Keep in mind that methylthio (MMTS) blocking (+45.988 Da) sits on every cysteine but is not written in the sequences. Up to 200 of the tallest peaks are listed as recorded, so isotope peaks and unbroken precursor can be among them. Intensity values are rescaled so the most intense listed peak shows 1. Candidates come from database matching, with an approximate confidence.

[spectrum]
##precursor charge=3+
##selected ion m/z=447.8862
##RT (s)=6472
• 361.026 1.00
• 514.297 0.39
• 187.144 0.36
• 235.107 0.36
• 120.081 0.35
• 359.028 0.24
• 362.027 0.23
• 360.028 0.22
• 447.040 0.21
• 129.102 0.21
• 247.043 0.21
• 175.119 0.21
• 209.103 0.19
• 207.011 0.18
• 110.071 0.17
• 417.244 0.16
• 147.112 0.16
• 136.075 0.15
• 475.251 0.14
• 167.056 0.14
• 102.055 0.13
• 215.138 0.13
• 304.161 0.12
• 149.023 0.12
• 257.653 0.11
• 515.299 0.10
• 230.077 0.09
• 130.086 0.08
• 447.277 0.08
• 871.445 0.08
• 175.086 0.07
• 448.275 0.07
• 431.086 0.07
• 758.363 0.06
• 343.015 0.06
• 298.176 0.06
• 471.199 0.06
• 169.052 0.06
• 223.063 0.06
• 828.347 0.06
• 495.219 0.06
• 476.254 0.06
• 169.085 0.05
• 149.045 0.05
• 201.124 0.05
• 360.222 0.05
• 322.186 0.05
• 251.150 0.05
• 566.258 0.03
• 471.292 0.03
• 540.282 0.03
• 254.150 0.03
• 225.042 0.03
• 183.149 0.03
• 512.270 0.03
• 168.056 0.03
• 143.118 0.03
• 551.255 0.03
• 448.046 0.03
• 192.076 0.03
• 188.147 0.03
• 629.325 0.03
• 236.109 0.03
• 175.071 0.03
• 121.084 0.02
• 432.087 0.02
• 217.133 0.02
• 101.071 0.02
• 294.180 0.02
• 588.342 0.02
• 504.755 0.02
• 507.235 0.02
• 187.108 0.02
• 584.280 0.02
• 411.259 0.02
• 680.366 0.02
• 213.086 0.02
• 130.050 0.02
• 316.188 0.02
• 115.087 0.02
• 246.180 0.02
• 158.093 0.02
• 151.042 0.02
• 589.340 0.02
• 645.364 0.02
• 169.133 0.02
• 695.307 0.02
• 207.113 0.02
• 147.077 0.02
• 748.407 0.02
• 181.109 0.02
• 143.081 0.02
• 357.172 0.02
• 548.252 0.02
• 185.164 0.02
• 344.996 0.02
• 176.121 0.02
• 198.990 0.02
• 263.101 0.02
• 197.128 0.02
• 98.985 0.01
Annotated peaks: y1 (175.119) | y2 (304.161) | y3 (417.244) | y4 (514.297) | y4^2 (257.653) | y5 (629.325) | y6 (758.363) | y7 (871.445) | y8^2 (504.755) | y9^2 (540.282) | b2 (263.101) | b4 (471.199) | b5 (584.280) | b6^2 (357.172) | b7 (828.347) | y1-NH3 (158.093) | b6-H2O (695.307) | a2 (235.107) | internal AHI (322.186) | internal HIED (495.219) | immonium E (102.055) | immonium H (110.071) | immonium F (120.081) | immonium F+i (121.084) | y1+i (176.121) | a2+i (236.109) | y4+i (515.299)
Assignment: DFAHIEDPLER
Confidence: high
Modifications: none
Chemical formula: C59H88N16O20
Cleavages seen: 9 of 10
Source protein: Inorganic phosphate transporter PHO84 (PHO84, P25297)
Protein positions: 35-45
Residues whose order the peaks leave open: D1-F2

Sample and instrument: The sample was sourced from Saccharomyces cerevisiae. The protease here was trypsin. Tandem mass spectra were obtained on Q Exactive.